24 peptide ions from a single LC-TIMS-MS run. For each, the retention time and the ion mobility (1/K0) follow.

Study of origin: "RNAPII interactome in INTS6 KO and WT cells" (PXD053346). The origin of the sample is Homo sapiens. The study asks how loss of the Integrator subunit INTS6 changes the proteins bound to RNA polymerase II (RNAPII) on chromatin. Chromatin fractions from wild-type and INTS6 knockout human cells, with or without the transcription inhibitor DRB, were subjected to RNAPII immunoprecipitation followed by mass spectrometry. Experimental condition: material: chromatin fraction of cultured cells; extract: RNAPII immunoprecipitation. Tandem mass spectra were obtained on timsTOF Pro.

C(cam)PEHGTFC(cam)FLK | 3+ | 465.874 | 22.2 min | 0.803
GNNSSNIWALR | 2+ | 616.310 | 24.8 min | 0.902
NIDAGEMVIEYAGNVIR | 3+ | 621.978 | 41.7 min | 0.897
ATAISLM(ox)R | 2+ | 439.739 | 14.9 min | 0.776
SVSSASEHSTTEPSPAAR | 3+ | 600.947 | 7.8 min | 0.803
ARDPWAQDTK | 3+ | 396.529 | 11.1 min | 0.684
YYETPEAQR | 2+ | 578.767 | 10.9 min | 0.848
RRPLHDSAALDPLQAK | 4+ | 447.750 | 13.6 min | 0.779
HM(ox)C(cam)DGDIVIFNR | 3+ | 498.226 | 21.7 min | 0.782
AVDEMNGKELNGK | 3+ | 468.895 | 10.5 min | 0.740
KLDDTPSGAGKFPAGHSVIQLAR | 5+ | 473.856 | 20.2 min | 0.832
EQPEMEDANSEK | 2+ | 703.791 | 9.1 min | 0.914
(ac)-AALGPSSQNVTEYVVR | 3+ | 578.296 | 32.6 min | 0.844
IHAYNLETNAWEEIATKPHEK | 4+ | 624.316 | 24.6 min | 0.861
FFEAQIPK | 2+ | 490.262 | 23.6 min | 0.836
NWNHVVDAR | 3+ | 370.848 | 13.2 min | 0.734
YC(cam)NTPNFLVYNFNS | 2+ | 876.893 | 39.9 min | 1.058
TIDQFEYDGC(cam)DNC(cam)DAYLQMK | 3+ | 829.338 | 29.3 min | 0.973
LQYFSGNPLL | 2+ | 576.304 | 39.3 min | 0.857
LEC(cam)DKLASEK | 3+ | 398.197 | 9.1 min | 0.704
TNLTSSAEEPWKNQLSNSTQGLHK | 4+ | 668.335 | 21.7 min | 0.924
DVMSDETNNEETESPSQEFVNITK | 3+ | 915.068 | 29.7 min | 0.946
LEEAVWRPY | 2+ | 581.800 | 26.4 min | 0.872
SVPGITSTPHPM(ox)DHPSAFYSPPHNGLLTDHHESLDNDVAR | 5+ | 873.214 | 22.5 min | 1.021